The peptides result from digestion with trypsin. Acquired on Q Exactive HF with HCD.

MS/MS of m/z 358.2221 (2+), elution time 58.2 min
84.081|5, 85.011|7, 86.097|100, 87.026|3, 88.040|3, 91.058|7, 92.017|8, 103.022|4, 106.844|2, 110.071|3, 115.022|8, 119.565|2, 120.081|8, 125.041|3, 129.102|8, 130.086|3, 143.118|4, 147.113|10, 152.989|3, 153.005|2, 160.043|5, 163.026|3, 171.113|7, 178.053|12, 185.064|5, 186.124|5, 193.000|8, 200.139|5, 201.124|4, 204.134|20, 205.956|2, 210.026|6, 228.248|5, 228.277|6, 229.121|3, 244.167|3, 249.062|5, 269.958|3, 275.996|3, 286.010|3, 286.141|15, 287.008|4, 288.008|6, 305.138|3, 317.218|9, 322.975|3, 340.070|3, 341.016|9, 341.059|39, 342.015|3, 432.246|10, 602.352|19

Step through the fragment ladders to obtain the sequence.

The precursor is at m/z 358.2221, its charge is 2+, and its neutral mass is 714.430 Da.

y ladder as read from the C-terminus, with water plus a proton (19.018) as the base:
y1 147.113: +128.095 = K
y2 204.134: +57.021 = G
y3 317.218: +113.084 = L/I
y4 432.246: +115.028 = D
y6 602.352: +170.106 = maybe A + V, or G + L/I; order not shown
From the final y ion to the whole peptide (MH+): 113.08 = L/I

Combined: L[gap 170.106]DLGK. These steps give only the mass of each gap. L = Leu or Ile.

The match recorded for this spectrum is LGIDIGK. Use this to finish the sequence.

- GI: calculated 170.106, observed 170.106
The peptide's calculated mass is 714.428 Da.

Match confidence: 98%
Annotated peaks: 84.081 (imm K-NH3) | 86.097 (imm L/I) | 88.040 (imm D) | 129.102 (y1-H2O) | 130.086 (y1-NH3) | 143.118 (a2) | 147.113 (y1) | 171.113 (b2) | 186.124 (y2-H2O) | 204.134 (y2) | 286.141 (internal-GID) | 317.218 (y3) | 432.246 (y4) | 602.352 (y6)